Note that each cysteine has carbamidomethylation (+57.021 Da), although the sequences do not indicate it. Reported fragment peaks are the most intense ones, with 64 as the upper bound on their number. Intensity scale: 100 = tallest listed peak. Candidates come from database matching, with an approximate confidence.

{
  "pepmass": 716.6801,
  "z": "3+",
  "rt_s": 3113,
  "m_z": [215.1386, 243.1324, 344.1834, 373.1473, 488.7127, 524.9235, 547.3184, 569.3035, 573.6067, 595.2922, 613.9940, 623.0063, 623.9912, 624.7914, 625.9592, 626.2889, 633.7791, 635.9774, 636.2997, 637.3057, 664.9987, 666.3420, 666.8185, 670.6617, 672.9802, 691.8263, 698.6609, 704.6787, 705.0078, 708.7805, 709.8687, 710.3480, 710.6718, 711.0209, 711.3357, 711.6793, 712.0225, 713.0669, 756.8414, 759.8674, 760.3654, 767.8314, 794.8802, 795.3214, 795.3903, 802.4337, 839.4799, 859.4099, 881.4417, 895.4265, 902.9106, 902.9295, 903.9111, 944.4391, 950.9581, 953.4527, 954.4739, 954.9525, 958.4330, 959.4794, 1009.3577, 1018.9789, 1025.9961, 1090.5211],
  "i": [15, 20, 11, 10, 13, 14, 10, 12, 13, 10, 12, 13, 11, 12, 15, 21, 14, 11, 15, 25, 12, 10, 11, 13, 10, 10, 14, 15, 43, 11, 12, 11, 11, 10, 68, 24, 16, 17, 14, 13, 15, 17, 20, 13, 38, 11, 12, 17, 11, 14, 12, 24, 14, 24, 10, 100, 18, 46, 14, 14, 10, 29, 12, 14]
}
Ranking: {"LETSEAVSLELHTMCNVSK": "90%"}
Formula: C89H150N24O33S2
Precursor error: -2.5 ppm
Share of listed intensity explained: 24%
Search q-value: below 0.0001
Neutral mass: 2147.018 Da
Matched peaks:
- 215.1386: a2
- 243.1324: b2
- 344.1834: b3
- 488.7127: y8^2+
- 710.6718: precursor-18^3+
- 794.8802: y14^2+
- 859.4099: y15^2+
- 902.9295: y16^2+
- 944.4391: y17-18^2+
- 953.4527: y17^2+
- 958.4330: y8-18

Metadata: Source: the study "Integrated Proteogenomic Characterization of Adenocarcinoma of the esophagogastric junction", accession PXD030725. Sample from Homo sapiens. Proteolysis was carried out with trypsin. The measurements were made on autoflex.